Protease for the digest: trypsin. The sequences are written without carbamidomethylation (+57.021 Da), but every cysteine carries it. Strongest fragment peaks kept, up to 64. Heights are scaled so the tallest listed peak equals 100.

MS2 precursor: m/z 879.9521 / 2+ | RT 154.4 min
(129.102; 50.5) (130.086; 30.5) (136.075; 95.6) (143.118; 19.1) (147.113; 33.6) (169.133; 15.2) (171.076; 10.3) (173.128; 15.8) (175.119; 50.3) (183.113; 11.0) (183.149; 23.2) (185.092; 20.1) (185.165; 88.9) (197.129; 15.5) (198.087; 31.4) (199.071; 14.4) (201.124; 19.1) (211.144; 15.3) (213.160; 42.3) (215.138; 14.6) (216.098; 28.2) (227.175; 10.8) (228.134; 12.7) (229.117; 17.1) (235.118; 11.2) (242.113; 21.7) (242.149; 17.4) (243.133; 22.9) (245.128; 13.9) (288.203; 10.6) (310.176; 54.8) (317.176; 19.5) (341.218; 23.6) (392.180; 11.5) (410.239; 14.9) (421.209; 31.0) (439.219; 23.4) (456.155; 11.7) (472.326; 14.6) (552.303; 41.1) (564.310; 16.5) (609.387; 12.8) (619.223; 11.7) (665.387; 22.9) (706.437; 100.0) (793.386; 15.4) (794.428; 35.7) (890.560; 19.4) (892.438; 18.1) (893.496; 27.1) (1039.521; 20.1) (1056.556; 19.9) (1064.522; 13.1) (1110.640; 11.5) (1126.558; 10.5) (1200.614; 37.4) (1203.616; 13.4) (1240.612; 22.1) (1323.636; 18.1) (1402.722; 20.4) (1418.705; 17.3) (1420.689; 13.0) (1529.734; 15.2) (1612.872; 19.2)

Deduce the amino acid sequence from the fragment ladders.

Precursor m/z 879.9521 at 2+ works out to 1757.890 Da neutral mass.

y series, C-terminal end first, starting from the mass of water plus a proton (19.018):
y1 147.113: +128.095 = K
y2 310.176: +163.063 = Y
y3 439.219: +129.043 = E
y4 552.303: +113.084 = L/I
y5 665.387: +113.084 = L/I
y6 794.428: +129.041 = E
y7 893.496: +99.068 = V
y8 1056.556: +163.060 = Y
y10 1200.614: +144.058 = tentatively G + S, order unknown
What remains between the final y ion and the whole peptide (MH+)? 558.28 = a gap that this step does not resolve

Starting from a proton (1.007), the b series reads from the N-terminus:
b2 213.160: +212.153 = tentatively L/I + V, order unknown
b3 341.218: +128.058 = Q

Joining the ladders at b 341.218 and y 1200.614: 218.07 = tentatively A + M(+15.99), or M + S, order unknown

These singly charged ions give only part of the sequence: {212.153}Q{218.07}{144.058}YVELLEYK. Any L could be I.

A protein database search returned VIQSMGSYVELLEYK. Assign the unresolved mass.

VI accounts for the 212.153 gap (calc. 212.152).
SM accounts for the 218.07 gap (calc. 218.073).
GS accounts for the 144.058 gap (calc. 144.053).
The whole peptide comes to 1757.891 Da, against 1757.890 measured.

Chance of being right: 99%
Peak assignments: imm. Y = 136.08; a2 = 185.17; y2 = 310.18; y1-H2O = 129.10; b2 = 213.16; y4 = 552.30; y10 = 1200.61; y6 = 794.43; y1 = 147.11; internal-QS-H2O = 198.09; y3-H2O = 421.21; y1-NH3 = 130.09; internal-QS = 216.10; y7 = 893.50; b3 = 341.22; y3 = 439.22; internal-EL = 243.13; y5 = 665.39; y8 = 1056.56; internal-VE-CO = 201.12; internal-IQ = 242.15; internal-VE = 229.12; b4-H2O = 410.24; internal-EL-CO = 215.14; internal-YVE = 392.18; internal-LL = 227.18; y9-NH3 = 1126.56